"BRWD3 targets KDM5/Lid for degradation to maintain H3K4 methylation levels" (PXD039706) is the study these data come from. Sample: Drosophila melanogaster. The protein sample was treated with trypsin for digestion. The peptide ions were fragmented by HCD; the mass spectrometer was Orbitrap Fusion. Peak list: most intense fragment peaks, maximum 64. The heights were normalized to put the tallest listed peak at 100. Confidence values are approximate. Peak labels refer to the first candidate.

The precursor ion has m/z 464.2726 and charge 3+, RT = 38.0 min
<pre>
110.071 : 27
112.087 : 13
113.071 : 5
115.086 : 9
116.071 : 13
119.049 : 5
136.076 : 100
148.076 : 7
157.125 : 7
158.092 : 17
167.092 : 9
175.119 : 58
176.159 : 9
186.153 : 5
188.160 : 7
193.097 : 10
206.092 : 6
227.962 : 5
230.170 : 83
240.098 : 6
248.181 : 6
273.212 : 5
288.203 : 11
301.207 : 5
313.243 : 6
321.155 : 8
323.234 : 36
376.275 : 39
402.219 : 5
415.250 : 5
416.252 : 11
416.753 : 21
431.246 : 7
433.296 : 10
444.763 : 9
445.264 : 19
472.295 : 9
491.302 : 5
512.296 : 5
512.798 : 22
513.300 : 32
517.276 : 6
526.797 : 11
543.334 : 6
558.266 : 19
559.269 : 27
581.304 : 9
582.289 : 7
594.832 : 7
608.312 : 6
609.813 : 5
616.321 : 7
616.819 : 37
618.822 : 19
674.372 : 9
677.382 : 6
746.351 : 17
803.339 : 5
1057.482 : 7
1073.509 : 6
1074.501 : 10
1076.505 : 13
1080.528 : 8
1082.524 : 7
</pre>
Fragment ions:
376.275  y1+ +K[TMT6plex]
323.234  y3++ +LR
445.264  y5++ +ED
431.246  b2+ +[TMT6plex]-SN
746.351  b5+ +AED
112.087  immonium R-NH3
230.170  intact tag
Best hit: [TMT6plex]-SNAEDLRK[TMT6plex] (probable, 90%)
Modified residues: a TMT 6/10/11-plex tag on the N-terminus and a TMT 6/10/11-plex tag on K8
Formula: C53[13C]8H105N15[15N]2O19
Calculated mass: 1389.7982 Da
Precursor mass error: -1.6 ppm
Matched intensity: 23%
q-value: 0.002
Source protein: LD23562p (EG:8D8.4, Q8MR29)
Position in protein: 111-118
Residues the ladder does not order: S1-N2, E4-D5, L6-R7